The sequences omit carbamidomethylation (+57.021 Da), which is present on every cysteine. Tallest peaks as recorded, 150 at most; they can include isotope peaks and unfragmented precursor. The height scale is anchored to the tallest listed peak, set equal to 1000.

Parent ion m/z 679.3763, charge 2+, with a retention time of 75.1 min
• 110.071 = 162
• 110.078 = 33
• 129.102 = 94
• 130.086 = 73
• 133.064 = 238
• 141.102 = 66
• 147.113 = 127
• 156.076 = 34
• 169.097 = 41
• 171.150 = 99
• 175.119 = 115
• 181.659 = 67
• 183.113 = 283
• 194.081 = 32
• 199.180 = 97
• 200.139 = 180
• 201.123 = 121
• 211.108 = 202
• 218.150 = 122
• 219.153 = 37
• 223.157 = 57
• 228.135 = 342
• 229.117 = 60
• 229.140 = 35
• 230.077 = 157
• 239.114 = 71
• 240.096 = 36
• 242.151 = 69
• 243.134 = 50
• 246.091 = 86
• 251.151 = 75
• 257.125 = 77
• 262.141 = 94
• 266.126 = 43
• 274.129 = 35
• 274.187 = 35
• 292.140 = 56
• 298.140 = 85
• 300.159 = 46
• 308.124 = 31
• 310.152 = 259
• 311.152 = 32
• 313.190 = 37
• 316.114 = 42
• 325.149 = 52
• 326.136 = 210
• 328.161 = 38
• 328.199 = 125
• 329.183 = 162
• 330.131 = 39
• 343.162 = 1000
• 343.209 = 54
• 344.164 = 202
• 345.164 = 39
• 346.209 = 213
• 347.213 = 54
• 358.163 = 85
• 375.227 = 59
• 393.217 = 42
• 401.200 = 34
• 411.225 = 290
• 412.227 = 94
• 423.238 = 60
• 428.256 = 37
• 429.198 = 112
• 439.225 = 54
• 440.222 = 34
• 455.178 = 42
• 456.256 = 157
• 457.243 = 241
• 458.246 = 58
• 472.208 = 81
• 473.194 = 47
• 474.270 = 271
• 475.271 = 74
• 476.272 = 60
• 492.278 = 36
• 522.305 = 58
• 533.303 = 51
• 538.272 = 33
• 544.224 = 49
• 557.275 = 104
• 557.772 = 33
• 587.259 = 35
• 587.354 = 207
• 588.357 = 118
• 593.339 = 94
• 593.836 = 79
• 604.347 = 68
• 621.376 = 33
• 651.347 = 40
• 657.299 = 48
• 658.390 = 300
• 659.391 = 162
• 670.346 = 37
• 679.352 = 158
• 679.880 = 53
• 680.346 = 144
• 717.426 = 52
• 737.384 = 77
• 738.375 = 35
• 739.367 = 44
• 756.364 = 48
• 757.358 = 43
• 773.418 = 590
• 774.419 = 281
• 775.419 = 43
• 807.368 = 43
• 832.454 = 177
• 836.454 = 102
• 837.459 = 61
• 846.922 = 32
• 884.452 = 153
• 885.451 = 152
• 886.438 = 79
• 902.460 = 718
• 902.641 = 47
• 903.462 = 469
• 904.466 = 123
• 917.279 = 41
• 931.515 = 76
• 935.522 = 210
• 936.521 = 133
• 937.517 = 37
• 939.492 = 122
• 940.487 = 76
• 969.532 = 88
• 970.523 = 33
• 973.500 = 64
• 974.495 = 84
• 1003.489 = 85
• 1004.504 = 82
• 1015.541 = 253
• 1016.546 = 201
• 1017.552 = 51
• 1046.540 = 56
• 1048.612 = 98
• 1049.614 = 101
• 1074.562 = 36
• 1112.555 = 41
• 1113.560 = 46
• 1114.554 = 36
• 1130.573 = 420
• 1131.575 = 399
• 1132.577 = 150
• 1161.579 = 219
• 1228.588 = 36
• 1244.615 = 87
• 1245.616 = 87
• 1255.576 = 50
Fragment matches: b3+ at 310.152; y8+ at 935.522; immonium H at 110.071; y8+ iso1 at 936.521; y1+ at 147.113; y7+ at 836.454; y9+ iso1 at 1049.614; y9+ at 1048.612; y1-H2O+ at 129.102; y2+ at 262.141; y10++ at 593.339; y10++ iso1 at 593.836; y6+ at 737.384; y1-NH3+ at 130.086; y7+ iso1 at 837.459; b4+ at 423.238; y3+ at 375.227; b5+ at 522.305; b3-H2O+ at 292.140; y8+ iso2 at 937.517; b6+ at 621.376; b3+ iso1 at 311.152
Suggested sequence: ATHIVVW[Trp->Kynurenin]ATLDK (confidence 0.35); or something else (confidence 0.65)
Neutral mass: 1356.738 Da

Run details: The material is from Mycobacterium tuberculosis H37Rv. The protein sample was treated with trypsin for digestion. Data were collected on Orbitrap Eclipse.